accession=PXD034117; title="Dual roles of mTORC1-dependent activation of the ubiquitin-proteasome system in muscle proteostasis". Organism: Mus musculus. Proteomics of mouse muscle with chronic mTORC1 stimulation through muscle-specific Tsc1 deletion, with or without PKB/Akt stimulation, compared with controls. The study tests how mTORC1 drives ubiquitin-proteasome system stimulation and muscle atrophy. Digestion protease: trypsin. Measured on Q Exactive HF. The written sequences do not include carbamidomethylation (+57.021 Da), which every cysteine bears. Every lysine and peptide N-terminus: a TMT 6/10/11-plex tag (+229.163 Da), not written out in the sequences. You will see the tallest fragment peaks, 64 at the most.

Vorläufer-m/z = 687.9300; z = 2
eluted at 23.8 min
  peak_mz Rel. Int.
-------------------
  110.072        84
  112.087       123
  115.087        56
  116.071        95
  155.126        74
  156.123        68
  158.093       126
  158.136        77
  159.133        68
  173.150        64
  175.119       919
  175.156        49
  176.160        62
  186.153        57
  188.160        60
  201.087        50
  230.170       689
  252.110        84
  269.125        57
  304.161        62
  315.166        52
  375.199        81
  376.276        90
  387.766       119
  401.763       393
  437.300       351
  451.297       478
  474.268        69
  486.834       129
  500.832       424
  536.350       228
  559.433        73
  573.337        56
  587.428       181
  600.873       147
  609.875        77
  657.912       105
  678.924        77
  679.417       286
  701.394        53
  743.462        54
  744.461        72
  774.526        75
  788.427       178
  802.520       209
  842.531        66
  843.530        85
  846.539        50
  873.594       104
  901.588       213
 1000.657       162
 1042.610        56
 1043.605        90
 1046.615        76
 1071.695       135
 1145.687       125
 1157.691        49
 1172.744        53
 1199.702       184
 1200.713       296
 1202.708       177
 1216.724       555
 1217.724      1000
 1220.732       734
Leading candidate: KSQVVAER (99%)
Modified residues: only the fixed ones | Precursor error: +4.2 ppm | Protein match: Coronin-6 (Coro6, Q920M5) | Residues: 206-213 | Taxon: Mus musculus | Residues the ladder does not order: none
Peaks accounted for: y1 = 175.119, y2 = 304.161, y3 = 375.199, y4 = 474.268, y5 = 573.337, y6 = 701.394, y7 = 788.427, b1 = 587.428, b3 = 802.520, b4 = 901.588, b4^2 = 451.297, b5 = 1000.657, b5^2 = 500.832, b6 = 1071.695, b6^2 = 536.350, b7^2 = 600.873, y1-NH3 = 158.093, a1 = 559.433, a3 = 774.526, a4 = 873.594, parent-H2O^2 = 678.924, parent-NH3^2 = 679.417, internal AE = 201.087, internal SQV = 315.166, imm(R-NH3) = 112.087, whole tag = 230.170